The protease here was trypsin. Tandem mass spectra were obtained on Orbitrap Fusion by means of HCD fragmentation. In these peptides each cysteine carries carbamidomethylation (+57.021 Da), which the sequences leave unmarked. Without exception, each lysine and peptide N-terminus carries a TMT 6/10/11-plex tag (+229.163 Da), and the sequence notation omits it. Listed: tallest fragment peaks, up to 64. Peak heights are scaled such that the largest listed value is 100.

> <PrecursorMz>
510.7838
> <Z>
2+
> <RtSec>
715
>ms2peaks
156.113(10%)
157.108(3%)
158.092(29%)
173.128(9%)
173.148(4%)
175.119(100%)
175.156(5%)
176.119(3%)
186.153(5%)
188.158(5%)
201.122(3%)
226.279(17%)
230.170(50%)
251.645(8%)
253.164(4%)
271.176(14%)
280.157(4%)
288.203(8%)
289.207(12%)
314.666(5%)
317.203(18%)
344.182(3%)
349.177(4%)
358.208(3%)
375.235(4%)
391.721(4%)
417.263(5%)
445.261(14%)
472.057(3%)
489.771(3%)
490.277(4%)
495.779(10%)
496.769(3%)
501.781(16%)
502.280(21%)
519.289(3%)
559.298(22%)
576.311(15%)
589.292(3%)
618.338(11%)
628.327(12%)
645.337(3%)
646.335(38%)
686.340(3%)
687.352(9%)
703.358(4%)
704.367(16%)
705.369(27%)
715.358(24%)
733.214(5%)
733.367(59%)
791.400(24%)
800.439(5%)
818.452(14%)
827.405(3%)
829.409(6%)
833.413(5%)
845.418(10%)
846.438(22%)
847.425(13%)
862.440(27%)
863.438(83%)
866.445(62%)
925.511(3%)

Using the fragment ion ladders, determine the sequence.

Taking the precursor at m/z 510.7838 with its charge of 2+, we get a neutral mass of 1019.553 Da.

y fragments, read from the C-terminus, starting with one water and one proton (19.018):
y1 175.119: +156.101 = R
y2 288.203: +113.084 = L/I
y3 375.235: +87.032 = S
y5 519.289: +144.054 = a gap, perhaps G + S
y6 576.311: +57.022 = G
y7 704.367: +128.056 = Q
MH+ minus the last y ion: 316.19 = S with the terminal +229.16

The b series is read from the N-terminus and starts from a proton (1.007):
b1 317.203: +316.196 = S with the terminal +229.16
b2 445.261: +128.058 = Q
b3 502.280: +57.019 = G
b4 559.298: +57.018 = G
b5 646.335: +87.037 = S
b6 733.367: +87.032 = S
Final b -> MH+ less water: 269.18 = a gap, perhaps L/I + R

matched_peptide = SQGGSSLR; calculated_mass = 1019.556 Da. Caveat: nothing in these steps tells L from I.

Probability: 99%
Fragment annotation: y1 at 175.12, y2 at 288.20, y3 at 375.24, y5 at 519.29, y6 at 576.31, y7 at 704.37, b1 at 317.20, b2 at 445.26, b3 at 502.28, b4 at 559.30, b5 at 646.34, b6 at 733.37, y1-H2O at 157.11, y1-NH3 at 158.09, y2-NH3 at 271.18, y3-NH3 at 358.21, b5-H2O at 628.33, b6-H2O at 715.36, a1 at 289.21, a2 at 417.26, a5 at 618.34, a6 at 705.37, precursor-H2O^2 at 501.78, int(SL-CO) at 173.13, int(SL) at 201.12, cleaved tag at 230.17